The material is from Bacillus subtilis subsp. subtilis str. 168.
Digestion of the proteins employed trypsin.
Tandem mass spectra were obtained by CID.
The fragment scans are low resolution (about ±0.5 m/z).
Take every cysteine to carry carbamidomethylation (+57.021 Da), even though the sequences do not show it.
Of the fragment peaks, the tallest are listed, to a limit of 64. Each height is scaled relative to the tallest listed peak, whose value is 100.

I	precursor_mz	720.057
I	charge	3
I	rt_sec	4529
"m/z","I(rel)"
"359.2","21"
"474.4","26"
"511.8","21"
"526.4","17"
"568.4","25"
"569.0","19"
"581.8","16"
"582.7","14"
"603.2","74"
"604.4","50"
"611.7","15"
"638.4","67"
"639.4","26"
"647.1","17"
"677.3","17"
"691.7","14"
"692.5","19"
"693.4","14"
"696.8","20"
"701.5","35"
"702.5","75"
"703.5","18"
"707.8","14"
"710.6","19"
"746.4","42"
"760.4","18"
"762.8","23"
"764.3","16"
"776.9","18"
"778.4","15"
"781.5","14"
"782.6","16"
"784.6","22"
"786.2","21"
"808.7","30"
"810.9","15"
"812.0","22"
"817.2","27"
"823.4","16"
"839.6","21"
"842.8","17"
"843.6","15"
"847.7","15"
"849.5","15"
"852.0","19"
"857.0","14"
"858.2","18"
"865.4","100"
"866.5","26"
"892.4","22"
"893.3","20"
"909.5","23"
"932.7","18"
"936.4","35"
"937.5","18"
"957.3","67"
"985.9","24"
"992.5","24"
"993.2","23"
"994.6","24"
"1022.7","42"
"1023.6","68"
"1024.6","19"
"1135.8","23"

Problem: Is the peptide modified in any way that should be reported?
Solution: No.

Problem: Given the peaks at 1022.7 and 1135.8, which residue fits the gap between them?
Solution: Here the gap is 113.1, a match for leucine or isoleucine (L/I) with its residue mass of 113.1.

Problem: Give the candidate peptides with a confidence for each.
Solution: AVNAGLLAAQILSAFDEDLAR - 0.99

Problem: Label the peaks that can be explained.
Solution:
359.2	y3
474.4	y4
511.8	b11^2+
526.4	b6
568.4	b12^2+
569.0	y10^2+
603.2	y5
638.4	b14-H2O^2+
692.5	b8-H2O
710.6	b8
760.4	y14^2+
778.4	b16^2+
781.5	b9
817.2	y15^2+
865.4	y7
866.5	y7 M+1
909.5	b10
936.4	y8
957.3	b19^2+
992.5	b20^2+
994.6	y19^2+
1022.7	b11
1023.6	y9
1024.6	y9 M+1
1135.8	b12

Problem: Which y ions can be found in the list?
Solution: y3, y4, y5, y7, y8, y9, y10, y14, y15 and y19.